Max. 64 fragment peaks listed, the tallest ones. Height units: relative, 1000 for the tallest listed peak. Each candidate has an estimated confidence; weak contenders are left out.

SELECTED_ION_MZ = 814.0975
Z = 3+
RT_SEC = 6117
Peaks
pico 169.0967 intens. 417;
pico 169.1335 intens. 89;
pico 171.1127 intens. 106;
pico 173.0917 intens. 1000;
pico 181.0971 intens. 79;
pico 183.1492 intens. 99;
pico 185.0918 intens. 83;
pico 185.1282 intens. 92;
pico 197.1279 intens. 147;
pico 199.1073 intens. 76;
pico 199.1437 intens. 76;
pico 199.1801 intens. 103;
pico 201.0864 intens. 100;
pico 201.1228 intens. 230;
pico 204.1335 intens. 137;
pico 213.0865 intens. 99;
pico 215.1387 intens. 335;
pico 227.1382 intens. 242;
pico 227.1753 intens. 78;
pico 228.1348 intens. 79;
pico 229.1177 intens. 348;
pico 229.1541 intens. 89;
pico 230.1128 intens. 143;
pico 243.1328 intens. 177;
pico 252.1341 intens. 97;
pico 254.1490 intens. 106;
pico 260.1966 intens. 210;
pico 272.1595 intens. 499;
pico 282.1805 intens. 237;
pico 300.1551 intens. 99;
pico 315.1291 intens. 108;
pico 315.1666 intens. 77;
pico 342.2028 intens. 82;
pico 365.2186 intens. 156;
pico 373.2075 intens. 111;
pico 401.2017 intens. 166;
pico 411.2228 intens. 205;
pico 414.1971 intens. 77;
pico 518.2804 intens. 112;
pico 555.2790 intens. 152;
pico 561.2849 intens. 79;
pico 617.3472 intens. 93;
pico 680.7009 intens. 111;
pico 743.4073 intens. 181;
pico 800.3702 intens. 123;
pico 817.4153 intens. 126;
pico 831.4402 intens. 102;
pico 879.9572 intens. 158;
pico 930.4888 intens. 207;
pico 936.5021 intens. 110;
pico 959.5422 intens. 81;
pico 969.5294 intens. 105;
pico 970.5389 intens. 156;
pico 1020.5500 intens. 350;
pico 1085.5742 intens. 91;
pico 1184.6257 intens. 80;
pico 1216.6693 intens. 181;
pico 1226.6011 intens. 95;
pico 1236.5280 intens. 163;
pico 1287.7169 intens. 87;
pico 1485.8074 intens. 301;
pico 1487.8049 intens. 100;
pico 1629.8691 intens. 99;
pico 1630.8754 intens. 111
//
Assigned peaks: y2 (260.1966) | y4 (518.2804) | y5 (617.3472) | y7 (831.4402) | y8 (959.5422) | y11 (1216.6693) | y12 (1287.7169) | y14 (1485.8074) | y14++ (743.4073) | y16 (1629.8691) | y17++ (879.9572) | y18++ (936.5021) | y20++ (1020.5500) | b2 (173.0917) | b3 (272.1595) | b4 (401.2017) | b3-H2O (254.1490) | a4 (373.2075) | int(TAG) (230.1128) | int(PAL) (282.1805) | int(AVE) (300.1551) | int(EPAL) (411.2228) | int(PALEGS) (555.2790) | y16 M+1 (1630.8754)
Matches:
1. TAVEPALEGSPTAGSLKDVVEELK [high, 99%]
Mods: none; Mass error: -1.5 ppm; Bond coverage: 14 of 23; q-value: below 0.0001; Source protein: Apolipoprotein A-II (apoa2, B3DFP9); Protein positions: 53-76
Looks chimeric with: DAQVDKTEFSDYILQQVEEGK [z=3] - y2 (204.1335) | b3 (315.1291) | b4 (414.1971) | y5 (561.2849) | y8 (930.4888) | b11 (1236.5280)

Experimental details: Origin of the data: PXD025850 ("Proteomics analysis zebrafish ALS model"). Source organism: Danio rerio. Larvae lysed, TCA/acetone precipitation, urea, DTT reduction, iodoacetamide alkylation, trypsin digestion, C18 ZipTip cleanup; Easy-nLC II nanoLC on C18 column coupled to Q Exactive, data-dependent top17, 140 min gradient. Recorded for this sample: material: whole larvae; time: 6 days post fertilization. The proteins underwent trypsin digestion. The mass spectrometer was Q Exactive.